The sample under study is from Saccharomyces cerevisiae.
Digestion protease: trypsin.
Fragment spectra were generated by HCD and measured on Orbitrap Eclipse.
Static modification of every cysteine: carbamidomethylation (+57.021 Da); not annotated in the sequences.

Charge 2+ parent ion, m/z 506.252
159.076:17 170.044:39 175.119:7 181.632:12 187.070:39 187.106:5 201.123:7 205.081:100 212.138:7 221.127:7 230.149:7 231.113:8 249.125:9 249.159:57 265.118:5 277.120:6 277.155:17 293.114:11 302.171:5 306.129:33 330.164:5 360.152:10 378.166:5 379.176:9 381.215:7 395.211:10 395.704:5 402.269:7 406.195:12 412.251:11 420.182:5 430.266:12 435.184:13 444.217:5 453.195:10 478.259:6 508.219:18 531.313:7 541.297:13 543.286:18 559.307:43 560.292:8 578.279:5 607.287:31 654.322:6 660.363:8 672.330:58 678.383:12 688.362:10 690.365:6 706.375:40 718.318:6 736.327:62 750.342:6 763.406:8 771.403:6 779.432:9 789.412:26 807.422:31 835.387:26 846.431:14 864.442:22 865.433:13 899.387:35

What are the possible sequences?
KTTVEFTGE
Reliability: secure, 99%

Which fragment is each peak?
159.076 (internal TG) | 187.070 (y2-18) | 201.123 (internal TV) | 205.081 (y2) | 212.138 (b2-18) | 221.127 (internal FT-28) | 230.149 (b2) | 231.113 (internal FT-18) | 249.125 (internal FT) | 302.171 (internal TTV) | 306.129 (y3) | 330.164 (internal TVE) | 360.152 (internal EFT-18) | 378.166 (internal EFT) | 395.211 (b7-18^2) | 395.704 (b7-17^2) | 402.269 (a4) | 412.251 (b4-18) | 430.266 (b4) | 435.184 (y4-18) | 453.195 (y4) | 531.313 (a5) | 541.297 (b5-18) | 559.307 (b5) | 678.383 (a6) | 688.362 (b6-18) | 706.375 (b6) | 779.432 (a7) | 789.412 (b7-18) | 807.422 (b7) | 846.431 (b8-18) | 864.442 (b8)